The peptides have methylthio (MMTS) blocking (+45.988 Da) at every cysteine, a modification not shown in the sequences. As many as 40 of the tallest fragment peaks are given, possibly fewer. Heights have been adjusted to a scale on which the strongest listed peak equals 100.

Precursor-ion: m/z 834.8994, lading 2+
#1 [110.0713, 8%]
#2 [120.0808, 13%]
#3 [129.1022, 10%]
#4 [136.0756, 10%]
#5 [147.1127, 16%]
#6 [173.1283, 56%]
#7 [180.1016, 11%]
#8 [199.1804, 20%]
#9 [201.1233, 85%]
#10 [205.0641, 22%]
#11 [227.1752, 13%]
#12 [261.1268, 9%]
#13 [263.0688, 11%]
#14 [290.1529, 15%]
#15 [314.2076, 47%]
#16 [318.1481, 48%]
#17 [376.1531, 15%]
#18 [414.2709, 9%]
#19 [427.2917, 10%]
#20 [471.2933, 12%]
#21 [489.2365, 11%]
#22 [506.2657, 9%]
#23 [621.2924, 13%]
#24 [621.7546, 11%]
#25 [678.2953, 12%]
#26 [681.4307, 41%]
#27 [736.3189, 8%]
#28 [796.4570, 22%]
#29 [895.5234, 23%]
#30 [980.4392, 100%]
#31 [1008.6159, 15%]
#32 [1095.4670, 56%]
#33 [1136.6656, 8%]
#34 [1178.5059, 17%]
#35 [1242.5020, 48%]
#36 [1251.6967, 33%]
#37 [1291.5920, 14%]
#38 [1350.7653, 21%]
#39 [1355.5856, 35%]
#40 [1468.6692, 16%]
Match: TVILM[+15.9949]DPFDDDLMK, high, 99%
Molecular formula: C73H117N15O25S2
Cleavages seen: 9 of 13
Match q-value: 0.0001
Protein match: Long-chain-fatty-acid--CoA ligase 5 (Acsl5, O88813)
Precursor neutral mass: 1667.784 Da
Peak identities: 147.11 (y1), 506.27 (y4), 621.29 (y5), 736.32 (y6), 980.44 (y8), 1095.47 (y9), 1242.50 (y10), 621.75 (y10++), 1355.59 (y11), 678.30 (y11++), 1468.67 (y12), 201.12 (b2), 314.21 (b3), 427.29 (b4), 129.10 (y1-H2O), 261.13 (y2-NH3), 489.24 (y4-NH3), 1178.51 (y10-CH4SO), 1291.59 (y11-CH4SO), 173.13 (a2), 199.18 (int(IL-CO)), 227.18 (int(IL)), 263.07 (int(M[+15.9949]D)), 376.15 (int(LM[+15.9949]D)), 120.08 (imm. F)
Likely also present: M[+15.9949]GLVDQLVDPLGPGIK (2+), giving 205.06 (b2), 318.15 (b3), 414.27 (y4), 471.29 (y5), 681.43 (y7), 796.46 (y8), 895.52 (y9), 1008.62 (y10), 1136.67 (y11), 1251.70 (y12), 1350.77 (y13)

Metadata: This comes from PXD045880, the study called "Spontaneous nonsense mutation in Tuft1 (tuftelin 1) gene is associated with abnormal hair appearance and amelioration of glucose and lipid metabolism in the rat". Source organism: Rattus norvegicus. The sample: strain: BXH6 recombinant inbred; material: liver; genotype: Tuft1 nonsense mutant. The proteins underwent trypsin digestion. For these measurements the instrument was Orbitrap Exploris 480 and fragmentation was done by HCD.